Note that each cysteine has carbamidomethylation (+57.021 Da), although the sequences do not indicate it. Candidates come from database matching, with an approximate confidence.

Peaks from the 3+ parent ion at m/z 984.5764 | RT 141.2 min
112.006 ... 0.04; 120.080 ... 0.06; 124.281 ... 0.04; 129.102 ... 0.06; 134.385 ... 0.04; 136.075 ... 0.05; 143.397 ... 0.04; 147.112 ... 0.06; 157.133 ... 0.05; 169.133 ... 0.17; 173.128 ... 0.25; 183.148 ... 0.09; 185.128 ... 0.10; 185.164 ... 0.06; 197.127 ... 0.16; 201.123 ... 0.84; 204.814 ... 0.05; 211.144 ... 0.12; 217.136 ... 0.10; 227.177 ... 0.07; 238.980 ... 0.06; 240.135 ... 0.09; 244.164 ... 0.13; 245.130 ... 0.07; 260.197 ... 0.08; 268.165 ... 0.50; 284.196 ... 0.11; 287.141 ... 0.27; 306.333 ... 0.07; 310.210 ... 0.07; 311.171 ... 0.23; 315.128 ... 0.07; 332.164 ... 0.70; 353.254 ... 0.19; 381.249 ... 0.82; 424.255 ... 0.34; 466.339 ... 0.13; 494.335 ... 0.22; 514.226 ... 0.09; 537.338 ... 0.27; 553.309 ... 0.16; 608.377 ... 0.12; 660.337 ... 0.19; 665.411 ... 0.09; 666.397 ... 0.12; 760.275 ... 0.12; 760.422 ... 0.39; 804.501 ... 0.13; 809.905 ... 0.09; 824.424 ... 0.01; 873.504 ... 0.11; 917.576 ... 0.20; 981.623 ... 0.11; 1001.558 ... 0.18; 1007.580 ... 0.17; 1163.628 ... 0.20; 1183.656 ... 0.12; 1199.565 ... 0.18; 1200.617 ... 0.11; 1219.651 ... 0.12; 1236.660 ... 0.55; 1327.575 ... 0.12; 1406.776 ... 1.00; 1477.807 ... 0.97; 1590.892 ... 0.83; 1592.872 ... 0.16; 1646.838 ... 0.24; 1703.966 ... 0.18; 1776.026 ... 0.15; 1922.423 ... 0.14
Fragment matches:
| m/z | ion |
|---|---|
| 147.11 | y1 +K |
| 244.16 | y2 +P |
| 553.31 | y5 +HAT |
| 666.40 | y6 +L |
| 1236.66 | y12 |
| 1406.78 | y14 +GI |
| 1477.81 | y15 +A |
| 1590.89 | y16 +I |
| 1703.97 | y17 +I |
| 1007.58 | y21^2 |
| 201.12 | b2 +SL |
| 332.16 | b3 +M |
| 129.10 | y1-H2O |
| 1219.65 | y12-NH3 |
| 173.13 | a2 |
| 157.13 | int. AI-CO |
| 169.13 | int. PV-CO |
| 183.15 | int. LP-CO |
| 185.13 | int. AI |
| 197.13 | int. PV |
| 211.14 | int. LP |
| 217.14 | int. LM-CO |
| 227.18 | int. IL |
| 240.14 | int. PAA |
| 245.13 | int. LM |
| 268.17 | int. PVA |
| 284.20 | int. VAI |
| 310.21 | int. LPV |
| 311.17 | int. PAAA |
| 381.25 | int. LPVA |
| 424.26 | int. PAAAI |
| 494.34 | int. PVAIL |
| 537.34 | int. PAAAII |
Proposed peptides:
1. SLMLPVAILPAAAIIAGIGNTLNALHATPK (fairly high, 90%)
PTMs: none
Calculated mass: 2950.7042 Da
Error: +1.1 ppm
Bond coverage: 12 of 29
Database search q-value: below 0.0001
Measured neutral mass: 2950.707 Da

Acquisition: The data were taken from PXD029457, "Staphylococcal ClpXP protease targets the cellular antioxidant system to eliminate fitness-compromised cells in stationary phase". Derived from Staphylococcus aureus. Digestion: trypsin. Data acquired on Orbitrap Fusion Lumos.